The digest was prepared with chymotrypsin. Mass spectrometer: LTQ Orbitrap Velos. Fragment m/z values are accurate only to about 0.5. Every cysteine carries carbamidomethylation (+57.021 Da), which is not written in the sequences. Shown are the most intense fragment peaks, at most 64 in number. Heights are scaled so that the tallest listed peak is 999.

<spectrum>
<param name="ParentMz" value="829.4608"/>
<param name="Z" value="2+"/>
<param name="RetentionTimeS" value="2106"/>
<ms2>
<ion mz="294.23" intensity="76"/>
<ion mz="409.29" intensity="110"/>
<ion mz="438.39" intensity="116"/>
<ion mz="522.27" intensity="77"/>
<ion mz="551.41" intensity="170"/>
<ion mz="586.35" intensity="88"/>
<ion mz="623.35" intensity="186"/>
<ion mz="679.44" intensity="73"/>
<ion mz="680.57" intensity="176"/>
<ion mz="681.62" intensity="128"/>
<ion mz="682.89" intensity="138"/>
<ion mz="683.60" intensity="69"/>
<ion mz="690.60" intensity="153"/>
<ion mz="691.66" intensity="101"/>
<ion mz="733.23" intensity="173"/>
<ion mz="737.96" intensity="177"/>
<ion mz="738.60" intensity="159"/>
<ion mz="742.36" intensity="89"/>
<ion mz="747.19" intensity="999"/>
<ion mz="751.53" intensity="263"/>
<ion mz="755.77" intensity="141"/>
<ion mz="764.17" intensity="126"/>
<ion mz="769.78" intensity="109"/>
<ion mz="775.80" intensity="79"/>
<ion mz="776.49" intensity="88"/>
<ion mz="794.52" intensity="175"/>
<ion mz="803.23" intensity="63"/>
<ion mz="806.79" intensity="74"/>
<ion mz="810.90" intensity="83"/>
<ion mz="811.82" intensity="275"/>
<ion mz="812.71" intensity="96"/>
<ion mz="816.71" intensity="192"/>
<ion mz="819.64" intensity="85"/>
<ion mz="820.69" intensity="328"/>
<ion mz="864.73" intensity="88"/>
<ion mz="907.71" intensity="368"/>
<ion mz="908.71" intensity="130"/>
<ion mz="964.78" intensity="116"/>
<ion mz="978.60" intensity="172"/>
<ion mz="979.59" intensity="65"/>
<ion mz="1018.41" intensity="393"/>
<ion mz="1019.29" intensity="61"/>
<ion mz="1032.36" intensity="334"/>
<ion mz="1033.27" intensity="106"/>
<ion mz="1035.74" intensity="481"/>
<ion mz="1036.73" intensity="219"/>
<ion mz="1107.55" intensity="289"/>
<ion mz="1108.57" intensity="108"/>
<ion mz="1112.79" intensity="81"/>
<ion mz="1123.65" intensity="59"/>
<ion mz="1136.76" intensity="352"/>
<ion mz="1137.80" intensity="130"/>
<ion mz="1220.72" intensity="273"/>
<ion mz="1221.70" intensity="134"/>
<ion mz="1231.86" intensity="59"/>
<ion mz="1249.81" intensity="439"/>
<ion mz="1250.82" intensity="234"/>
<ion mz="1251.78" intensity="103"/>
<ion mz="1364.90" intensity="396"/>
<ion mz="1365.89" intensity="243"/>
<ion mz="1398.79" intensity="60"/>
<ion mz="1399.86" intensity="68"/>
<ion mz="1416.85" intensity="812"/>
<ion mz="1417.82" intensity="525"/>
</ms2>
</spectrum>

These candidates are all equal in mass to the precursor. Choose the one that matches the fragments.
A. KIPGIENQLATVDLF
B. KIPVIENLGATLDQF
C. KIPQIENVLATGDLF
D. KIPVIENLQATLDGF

(B)
b and y ions that find a matching peak: 3 for A, 22 for B, 5 for C and 14 for D.

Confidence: very high
Fragment matches:
mz,ion
294.23,y2
409.29,y3
522.27,y4
623.35,y5
751.53,y7
978.60,y9
1107.55,y10
1220.72,y11
1416.85,y13
438.39,b4
551.41,b5
680.57,b6
794.52,b7
907.71,b8
964.78,b9
1035.74,b10
1136.76,b11
1249.81,b12
1364.90,b13
747.19,b14++
1398.79,y13-H2O
1399.86,y13-NH3
776.49,b7-H2O
1231.86,b12-H2O
820.69,prec-H2O++
908.71,b8 13C
979.59,y9 13C
1036.73,b10 13C
1108.57,y10 13C
1137.80,b11 13C
1221.70,y11 13C
1250.82,b12 13C
1365.89,b13 13C
1417.82,y13 13C